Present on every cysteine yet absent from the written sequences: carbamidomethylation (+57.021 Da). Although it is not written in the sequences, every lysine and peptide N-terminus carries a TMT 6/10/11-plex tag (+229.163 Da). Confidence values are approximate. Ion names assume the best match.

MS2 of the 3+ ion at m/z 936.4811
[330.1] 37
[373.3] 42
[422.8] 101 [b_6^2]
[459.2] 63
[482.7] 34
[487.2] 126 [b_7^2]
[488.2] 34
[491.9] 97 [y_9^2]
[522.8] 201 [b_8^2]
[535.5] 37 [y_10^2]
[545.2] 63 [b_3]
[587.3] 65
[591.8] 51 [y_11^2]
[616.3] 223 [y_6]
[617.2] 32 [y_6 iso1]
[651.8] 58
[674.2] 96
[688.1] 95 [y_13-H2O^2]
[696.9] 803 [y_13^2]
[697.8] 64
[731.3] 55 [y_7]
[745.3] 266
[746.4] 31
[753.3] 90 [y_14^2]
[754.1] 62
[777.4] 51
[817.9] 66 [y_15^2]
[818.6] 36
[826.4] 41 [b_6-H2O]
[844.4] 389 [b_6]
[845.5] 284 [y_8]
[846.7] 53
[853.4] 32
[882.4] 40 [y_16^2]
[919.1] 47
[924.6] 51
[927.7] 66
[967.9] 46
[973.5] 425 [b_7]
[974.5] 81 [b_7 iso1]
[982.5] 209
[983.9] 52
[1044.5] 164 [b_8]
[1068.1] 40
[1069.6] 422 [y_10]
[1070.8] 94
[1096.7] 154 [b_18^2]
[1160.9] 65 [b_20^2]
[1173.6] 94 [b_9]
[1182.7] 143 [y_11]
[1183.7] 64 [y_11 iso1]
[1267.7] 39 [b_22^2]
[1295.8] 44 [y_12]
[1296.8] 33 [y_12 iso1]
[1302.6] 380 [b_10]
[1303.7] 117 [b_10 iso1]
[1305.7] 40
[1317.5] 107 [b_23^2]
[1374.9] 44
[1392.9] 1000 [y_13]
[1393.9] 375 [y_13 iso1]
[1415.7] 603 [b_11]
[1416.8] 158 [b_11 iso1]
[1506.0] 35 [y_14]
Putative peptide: GEEEAVEAEEIPLLSHNDGATIVR
Confidence: confident
Modifications: only the fixed ones; Formula: C117[13C]4H196N31[15N]O44; Precursor mass error: +1.0 ppm; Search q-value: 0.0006; Protein's organism: Paratrimastix pyriformis; Precursor neutral mass: 2806.421 Da

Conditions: Organism of origin: Paratrimastix pyriformis. The sample: material: cells; tmt channels: differential centrifugation subcellular fractions (LOPIT). Protease: trypsin. Spectra were recorded on Orbitrap Fusion using CID fragmentation. Fragments were measured at unit resolution, so match them within 0.5 m/z.